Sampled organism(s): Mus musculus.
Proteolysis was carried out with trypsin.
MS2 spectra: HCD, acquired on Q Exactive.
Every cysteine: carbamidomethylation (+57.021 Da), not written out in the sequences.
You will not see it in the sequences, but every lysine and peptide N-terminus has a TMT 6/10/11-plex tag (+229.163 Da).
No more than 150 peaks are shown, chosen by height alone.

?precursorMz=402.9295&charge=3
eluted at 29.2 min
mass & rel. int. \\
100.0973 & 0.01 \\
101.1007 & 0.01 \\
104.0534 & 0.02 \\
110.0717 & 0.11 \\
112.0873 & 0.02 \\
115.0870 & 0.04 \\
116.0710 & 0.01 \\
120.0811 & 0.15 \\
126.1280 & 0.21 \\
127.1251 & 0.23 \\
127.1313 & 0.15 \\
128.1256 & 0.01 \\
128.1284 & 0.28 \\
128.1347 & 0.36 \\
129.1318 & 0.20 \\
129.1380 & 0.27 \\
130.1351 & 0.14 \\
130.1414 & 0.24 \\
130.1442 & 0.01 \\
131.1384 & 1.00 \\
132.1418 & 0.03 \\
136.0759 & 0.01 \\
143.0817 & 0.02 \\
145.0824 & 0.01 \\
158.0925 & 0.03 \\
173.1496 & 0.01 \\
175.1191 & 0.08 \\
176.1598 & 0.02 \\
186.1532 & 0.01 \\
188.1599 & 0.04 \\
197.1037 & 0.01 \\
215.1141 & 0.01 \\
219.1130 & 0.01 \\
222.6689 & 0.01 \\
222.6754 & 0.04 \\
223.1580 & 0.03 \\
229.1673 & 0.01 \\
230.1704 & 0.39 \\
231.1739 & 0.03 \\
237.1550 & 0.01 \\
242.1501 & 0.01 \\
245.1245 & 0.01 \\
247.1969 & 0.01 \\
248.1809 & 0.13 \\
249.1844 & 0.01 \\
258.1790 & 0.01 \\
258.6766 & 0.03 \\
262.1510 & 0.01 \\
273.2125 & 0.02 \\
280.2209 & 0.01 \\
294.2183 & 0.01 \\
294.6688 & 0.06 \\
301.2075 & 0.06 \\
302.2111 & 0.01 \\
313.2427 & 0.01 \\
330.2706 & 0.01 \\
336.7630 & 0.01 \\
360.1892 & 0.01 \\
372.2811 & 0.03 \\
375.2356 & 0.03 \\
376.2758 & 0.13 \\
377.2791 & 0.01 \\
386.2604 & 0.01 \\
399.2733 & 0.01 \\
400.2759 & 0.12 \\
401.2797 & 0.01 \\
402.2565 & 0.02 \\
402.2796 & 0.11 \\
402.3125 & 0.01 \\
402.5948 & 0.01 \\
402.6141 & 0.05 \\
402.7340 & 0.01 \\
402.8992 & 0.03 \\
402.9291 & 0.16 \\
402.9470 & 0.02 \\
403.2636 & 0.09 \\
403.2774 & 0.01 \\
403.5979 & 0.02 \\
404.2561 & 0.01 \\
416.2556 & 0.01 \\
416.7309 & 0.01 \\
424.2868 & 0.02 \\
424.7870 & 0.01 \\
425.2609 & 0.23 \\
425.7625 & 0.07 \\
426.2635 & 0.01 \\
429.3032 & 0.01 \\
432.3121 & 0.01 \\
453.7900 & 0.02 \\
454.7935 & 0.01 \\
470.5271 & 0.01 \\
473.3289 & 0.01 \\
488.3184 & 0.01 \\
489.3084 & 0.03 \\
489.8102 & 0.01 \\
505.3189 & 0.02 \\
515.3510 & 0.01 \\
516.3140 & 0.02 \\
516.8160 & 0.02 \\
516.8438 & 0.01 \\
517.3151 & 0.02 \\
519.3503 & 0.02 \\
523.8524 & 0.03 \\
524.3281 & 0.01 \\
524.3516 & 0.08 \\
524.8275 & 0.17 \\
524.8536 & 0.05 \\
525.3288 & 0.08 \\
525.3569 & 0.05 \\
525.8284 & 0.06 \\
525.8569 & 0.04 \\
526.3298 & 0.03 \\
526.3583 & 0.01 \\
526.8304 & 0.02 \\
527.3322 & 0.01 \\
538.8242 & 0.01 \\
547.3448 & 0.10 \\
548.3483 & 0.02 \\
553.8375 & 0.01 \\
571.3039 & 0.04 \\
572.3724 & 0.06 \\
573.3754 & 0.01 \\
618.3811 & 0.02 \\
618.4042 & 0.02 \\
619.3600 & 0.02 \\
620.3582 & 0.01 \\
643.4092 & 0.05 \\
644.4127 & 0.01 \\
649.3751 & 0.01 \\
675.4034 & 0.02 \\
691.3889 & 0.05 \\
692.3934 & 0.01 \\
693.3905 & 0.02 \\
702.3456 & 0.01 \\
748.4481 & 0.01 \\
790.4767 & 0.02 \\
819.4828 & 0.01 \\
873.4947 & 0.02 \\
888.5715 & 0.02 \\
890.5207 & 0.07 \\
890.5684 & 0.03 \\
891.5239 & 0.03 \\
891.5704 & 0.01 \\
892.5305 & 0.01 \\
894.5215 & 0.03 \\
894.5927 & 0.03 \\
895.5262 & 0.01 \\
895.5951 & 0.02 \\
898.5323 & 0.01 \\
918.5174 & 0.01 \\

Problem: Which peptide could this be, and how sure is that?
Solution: AVFAGRK
How sure: probable, 95%

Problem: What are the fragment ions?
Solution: 131.1384: tag reporter; 230.1704: cleaved tag; 128.1347: tag reporter; 128.1284: tag reporter; 129.1380: tag reporter; 130.1414: tag reporter; 127.1251: tag reporter; 126.1280: tag reporter; 129.1318: tag reporter; 402.9291: prec³⁺; 127.1313: tag reporter; 120.0811: F immonium; 130.1351: tag reporter; 376.2758: y1; 400.2759: b2; 547.3448: b3; 403.2636: prec³⁺ 13C; 572.3724: y3-NH3; 301.2075: b1; 643.4092: y4-NH3; 372.2811: a2; 231.1739: cleaved tag 13C; 132.1418: tag reporter 13C; 273.2125: a1; 790.4767: y5-NH3; 112.0873: R-NH3 immonium; 453.7900: y6²⁺; 548.3483: b3 13C; 618.3811: b4; 403.5979: prec³⁺ 13C2; 519.3503: a3; 675.4034: b5; 515.3510: y2-NH3; 401.2797: b2 13C; 130.1442: tag reporter; 377.2791: y1 13C; 416.2556: b6²⁺; 302.2111: b1 13C; 573.3754: y3-NH3 13C; 644.4127: y4-NH3 13C; 128.1256: tag reporter; 258.1790: y2-NH3²⁺

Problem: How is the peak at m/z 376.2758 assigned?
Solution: m/z 376.2758 represents y1, namely the last residue (K), charge 1+.

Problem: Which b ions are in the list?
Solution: b1, b2, b3, b4, b5 and b6.